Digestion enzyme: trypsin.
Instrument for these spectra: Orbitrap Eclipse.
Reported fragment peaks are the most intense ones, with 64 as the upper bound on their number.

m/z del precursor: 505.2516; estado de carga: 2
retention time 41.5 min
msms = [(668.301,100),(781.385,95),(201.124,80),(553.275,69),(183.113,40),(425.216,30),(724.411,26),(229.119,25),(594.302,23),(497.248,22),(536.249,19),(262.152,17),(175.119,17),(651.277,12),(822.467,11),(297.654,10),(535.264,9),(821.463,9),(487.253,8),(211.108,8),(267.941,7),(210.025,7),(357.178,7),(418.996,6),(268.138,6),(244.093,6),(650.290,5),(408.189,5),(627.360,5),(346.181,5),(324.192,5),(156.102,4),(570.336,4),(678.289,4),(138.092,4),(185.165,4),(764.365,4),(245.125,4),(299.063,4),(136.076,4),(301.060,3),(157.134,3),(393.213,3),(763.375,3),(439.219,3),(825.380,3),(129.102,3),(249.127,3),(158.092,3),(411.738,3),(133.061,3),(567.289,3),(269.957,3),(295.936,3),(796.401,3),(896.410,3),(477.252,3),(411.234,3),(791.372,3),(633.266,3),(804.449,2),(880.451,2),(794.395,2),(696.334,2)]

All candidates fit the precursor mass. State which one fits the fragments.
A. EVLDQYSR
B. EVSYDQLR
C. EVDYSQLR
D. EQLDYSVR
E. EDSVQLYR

Which one? A, EVLDQYSR.

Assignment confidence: firm, 99%
Annotated peaks: [(668.301, "y5"), (781.385, "y6"), (201.124, "a2"), (553.275, "y4"), (425.216, "y3"), (229.119, "b2"), (536.249, "y4-NH3"), (262.152, "y2"), (175.119, "y1"), (651.277, "y5-NH3"), (535.264, "y4-H2O"), (211.108, "b2-H2O"), (357.178, "int. LDQ"), (268.138, "y4-H2O++"), (244.093, "int. DQ"), (650.290, "y5-H2O"), (408.189, "y3-NH3"), (324.192, "b3-H2O"), (764.365, "y6-NH3"), (245.125, "y2-NH3"), (136.076, "Imm-Y"), (763.375, "y6-H2O"), (439.219, "b4-H2O"), (158.092, "y1-NH3"), (880.451, "y7")]
Probably mixed in: QRPDPPPPGPGQLR [z=3] - b4 497.248, y5 570.336, b5 594.302, y6 627.360, y7 724.411, y8 821.463